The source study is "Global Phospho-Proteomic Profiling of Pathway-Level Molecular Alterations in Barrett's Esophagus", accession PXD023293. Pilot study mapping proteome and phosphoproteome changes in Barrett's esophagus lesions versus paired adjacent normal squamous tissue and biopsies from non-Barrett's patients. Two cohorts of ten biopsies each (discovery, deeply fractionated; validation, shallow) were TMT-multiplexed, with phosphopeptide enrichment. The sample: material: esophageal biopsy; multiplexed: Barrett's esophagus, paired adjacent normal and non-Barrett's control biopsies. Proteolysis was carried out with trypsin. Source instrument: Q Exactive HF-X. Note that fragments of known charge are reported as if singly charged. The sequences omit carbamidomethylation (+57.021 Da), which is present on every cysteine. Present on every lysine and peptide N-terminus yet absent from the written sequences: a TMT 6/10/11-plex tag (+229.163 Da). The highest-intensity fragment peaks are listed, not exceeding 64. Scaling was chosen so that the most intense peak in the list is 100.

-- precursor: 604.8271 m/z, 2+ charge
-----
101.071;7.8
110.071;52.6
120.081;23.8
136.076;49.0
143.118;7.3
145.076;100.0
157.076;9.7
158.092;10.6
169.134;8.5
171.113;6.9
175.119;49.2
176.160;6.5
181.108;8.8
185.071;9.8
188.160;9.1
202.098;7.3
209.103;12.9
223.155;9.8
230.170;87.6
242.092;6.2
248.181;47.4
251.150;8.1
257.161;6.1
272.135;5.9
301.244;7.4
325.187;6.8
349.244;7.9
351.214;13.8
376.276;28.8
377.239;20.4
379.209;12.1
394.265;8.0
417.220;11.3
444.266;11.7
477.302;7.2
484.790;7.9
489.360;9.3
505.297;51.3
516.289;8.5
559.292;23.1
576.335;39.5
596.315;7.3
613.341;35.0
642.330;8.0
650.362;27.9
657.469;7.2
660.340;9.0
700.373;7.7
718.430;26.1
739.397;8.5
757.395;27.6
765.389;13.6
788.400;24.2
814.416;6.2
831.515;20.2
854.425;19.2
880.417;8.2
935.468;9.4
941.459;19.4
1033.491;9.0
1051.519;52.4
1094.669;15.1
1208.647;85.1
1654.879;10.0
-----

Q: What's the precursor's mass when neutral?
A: Taking the proton mass 1.00728 off the m/z and then multiplying by 2 gives 1207.640 Da.

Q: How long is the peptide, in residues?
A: It contains 8 residues.

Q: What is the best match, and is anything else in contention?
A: VDDTQFVR
ID confidence: 0.99

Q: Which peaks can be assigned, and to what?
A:
mz,ion
230.170,intact tag
1208.647,precursor+
175.119,y1+
650.362,y5+
788.400,b5+
120.081,imm(F)
559.292,b3+
765.389,y6+
444.266,b2+
158.092,y1-NH3+
935.468,b6+
660.340,b4+
880.417,y7+
642.330,b4-H2O+
101.071,imm(Q)
301.244,a1+
596.315,precursor-NH3++
257.161,y2-NH3+

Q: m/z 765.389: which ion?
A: It is y6+ at m/z 765.389: the last 6 residues (DTQFVR), charge 1+.

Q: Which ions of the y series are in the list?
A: y1, y5, y6 and y7.

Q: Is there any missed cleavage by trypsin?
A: Zero missed sites.